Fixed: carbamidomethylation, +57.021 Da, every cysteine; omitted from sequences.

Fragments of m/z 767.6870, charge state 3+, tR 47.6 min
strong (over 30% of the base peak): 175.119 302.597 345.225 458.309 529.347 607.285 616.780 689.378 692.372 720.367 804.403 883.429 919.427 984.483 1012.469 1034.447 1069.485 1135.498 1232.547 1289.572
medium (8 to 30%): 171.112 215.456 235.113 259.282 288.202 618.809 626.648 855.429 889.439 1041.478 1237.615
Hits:
* YRGETLYEGPTDDDCAIGIR	near certain
PTMs: only the fixed ones
Molecular formula: C97H149N27O36S
Calculated mass: 2300.0379 Da
Bonds covered: 15 of 19
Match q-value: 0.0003
Source protein: Elongation factor 2 (ASPBRDRAFT_400991, A0A1L9UWY7)
Protein's organism: Aspergillus brasiliensis
Measured neutral mass: 2300.039 Da
Order taken from the database: Y1-T5
Assigned peaks:
171.112 → IG internal
175.119 → y1
288.202 → y2
345.225 → y3
458.309 → y4
529.347 → y5
607.285 → b5
616.780 → y11(2+)
689.378 → y6
692.372 → a6
720.367 → b6
804.403 → y7
855.429 → a7
883.429 → b7
919.427 → y8
1012.469 → b8
1034.447 → y9
1069.485 → b9
1135.498 → y10
1232.547 → y11
1289.572 → y12

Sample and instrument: Taxon: Aspergillus brasiliensis CBS 101740. Recorded for this sample: strain: CBS 101740; material: conidia; treatment: untreated control; dose: 0 J/cm2. The digest was prepared with trypsin. These spectra were measured on Q Exactive HF.